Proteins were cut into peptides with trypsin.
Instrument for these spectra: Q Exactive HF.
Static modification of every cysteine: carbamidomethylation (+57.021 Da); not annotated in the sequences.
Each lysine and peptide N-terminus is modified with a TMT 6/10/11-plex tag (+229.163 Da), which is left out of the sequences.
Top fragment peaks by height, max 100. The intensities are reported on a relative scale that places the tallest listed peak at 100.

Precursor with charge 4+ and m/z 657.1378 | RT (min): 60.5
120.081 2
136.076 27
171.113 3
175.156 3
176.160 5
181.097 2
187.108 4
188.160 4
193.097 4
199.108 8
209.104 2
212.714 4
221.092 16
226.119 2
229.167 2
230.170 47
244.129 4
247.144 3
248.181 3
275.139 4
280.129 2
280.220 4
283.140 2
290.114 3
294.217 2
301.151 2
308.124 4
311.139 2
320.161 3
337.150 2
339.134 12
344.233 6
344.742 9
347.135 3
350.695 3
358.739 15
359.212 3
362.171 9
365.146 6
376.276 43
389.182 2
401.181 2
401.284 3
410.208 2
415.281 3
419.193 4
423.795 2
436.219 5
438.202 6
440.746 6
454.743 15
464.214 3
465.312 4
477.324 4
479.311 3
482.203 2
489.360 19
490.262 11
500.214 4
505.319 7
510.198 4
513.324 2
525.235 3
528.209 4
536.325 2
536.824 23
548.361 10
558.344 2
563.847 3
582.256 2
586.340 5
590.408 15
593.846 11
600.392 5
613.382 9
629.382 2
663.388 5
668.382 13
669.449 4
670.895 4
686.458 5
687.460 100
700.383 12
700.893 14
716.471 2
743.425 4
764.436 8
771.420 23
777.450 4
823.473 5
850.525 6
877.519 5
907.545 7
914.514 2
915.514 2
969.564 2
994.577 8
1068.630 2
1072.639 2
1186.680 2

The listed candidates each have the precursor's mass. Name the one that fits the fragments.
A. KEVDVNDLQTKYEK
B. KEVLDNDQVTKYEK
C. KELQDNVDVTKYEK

C = KELQDNVDVTKYEK. Matching the b and y ions to the spectrum gives 8 for A, 10 for B and 18 for C.

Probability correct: 99%
Marked peaks: Y immonium (136.076); intact tag (230.170); b1(2+) (294.217); b2(2+) (358.739); y1 (376.276); b3(2+) (415.281); b4(2+) (479.311); y2 (505.319); y4(2+) (513.324); b5(2+) (536.824); y5(2+) (563.847); b6(2+) (593.846); y6(2+) (613.382); y3 (668.382); y7(2+) (670.895); b8(2+) (700.893); b2 (716.471); y9(2+) (777.450); b5 (1072.639); b6 (1186.680)